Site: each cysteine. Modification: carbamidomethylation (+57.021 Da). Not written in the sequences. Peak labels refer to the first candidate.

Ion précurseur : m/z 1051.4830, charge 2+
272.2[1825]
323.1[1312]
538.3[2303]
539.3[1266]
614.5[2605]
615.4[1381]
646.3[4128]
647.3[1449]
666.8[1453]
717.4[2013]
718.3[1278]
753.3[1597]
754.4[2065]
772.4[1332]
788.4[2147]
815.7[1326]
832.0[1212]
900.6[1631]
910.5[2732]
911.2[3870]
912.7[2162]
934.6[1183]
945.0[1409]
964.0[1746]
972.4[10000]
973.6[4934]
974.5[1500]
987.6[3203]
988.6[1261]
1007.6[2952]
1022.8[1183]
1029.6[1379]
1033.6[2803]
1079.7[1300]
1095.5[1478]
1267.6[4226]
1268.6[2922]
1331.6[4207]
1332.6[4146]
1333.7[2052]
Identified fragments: 272.2 y2 +PR; 646.3 y5 +PYN; 717.4 y6 +A; 788.4 y7 +A; 972.4 y9 +PS; 1331.6 y12 +PM[+15.9949]D; 538.3 b7-H2O; 753.3 b9-H2O; 754.4 b9-NH3; 647.3 y5 M+1; 973.6 y9 M+1; 1332.6 y12 M+1
Candidates, best first:
1. SGAPVGSSQPM[+15.9949]DPSAAPYNPR (prob. 0.90)
PTMs: oxidation on M11; Molecular formula: C88H136N26O32S; Precursor error: -1.0 ppm; Explained intensity: 43%; Bonds covered: 6 of 20

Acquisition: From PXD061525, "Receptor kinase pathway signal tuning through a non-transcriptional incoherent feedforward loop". This one is from Arabidopsis thaliana. The study asks how CLE45 peptide signalling through the receptor kinase BAM3 regulates its downstream effector MAKR5 in Arabidopsis vascular development. MAKR5-GFP was immunoprecipitated from wild-type or bam3-2 backgrounds after mock or CLE45 treatment in three experiments (roots, seedlings, VISUAL-assay cotyledons). Interactors and MAKR5 phosphorylation were analysed by LC-MS/MS. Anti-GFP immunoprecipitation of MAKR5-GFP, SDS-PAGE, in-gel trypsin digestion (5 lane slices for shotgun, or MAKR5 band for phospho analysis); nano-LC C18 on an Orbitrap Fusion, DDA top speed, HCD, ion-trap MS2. The sample: treatment: CLE45 peptide; material: roots; dose: 20 nM; time: 3 h treatment; extract: anti-GFP immunoprecipitate, gel lane 15-250 kDa. Enzyme used for proteolysis: trypsin. Run on Orbitrap Fusion. The fragment scans are low resolution (about ±0.5 m/z).